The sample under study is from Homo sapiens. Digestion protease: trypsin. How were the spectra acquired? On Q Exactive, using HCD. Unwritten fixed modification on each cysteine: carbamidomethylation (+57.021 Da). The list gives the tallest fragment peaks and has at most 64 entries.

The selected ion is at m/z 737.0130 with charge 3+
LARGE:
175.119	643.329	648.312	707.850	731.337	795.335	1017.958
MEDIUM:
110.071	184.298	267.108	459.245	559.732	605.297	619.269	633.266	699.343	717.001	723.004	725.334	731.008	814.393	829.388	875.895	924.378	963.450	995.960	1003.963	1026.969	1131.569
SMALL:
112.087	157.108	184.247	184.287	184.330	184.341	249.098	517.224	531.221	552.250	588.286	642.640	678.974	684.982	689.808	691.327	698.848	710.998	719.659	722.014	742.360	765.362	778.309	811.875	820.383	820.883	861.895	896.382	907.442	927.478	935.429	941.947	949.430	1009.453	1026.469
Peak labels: 175.119 y(1), 459.245 y(3), 588.286 y(4), 643.329 y(10)^2+, 707.850 y(11)^2+, 765.362 y(12)^2+, 829.388 y(13)^2+, 907.442 y(14)^2+, 605.297 y(14)^3+, 648.312 y(15)^3+, 691.327 y(16)^3+, 267.108 b(2), 552.250 b(4), 795.335 b(6), 924.378 b(7), 531.221 b(8)^2+, 559.732 b(9)^2+, 633.266 b(10)^2+, 689.808 b(11)^2+, 875.895 b(14)^2+, 949.430 b(15)^2+, 1017.958 b(16)^2+, 157.108 y(1)-18, 814.393 y(6)-17, 927.478 y(7)-17, 1131.569 y(9)-17, 698.848 y(11)-18^2+, 699.343 y(11)-17^2+, 820.383 y(13)-18^2+, 820.883 y(13)-17^2+, 963.450 y(15)-17^2+, 249.098 b(2)-18, 778.309 b(6)-17, 1009.453 b(16)-17^2+, 896.382 a(7), 731.008 precursor-18^3+, 731.337 precursor-17^3+, 110.071 imm. H, 112.087 imm. R-17
First choice: HEERQDEHGFISREFHR
Probability correct: 99%
Molecular formula: C94H137N33O30
Theoretical neutral mass: 2208.0209 Da
Precursor error: -1.7 ppm
Share of listed intensity explained: 79%
Backbone bonds with an ion: 15 of 16
From protein: Alpha-crystallin B chain (CRYAB, P02511)
Protein positions: 104-120
Organism: Homo sapiens
Precursor neutral mass: 2208.017 Da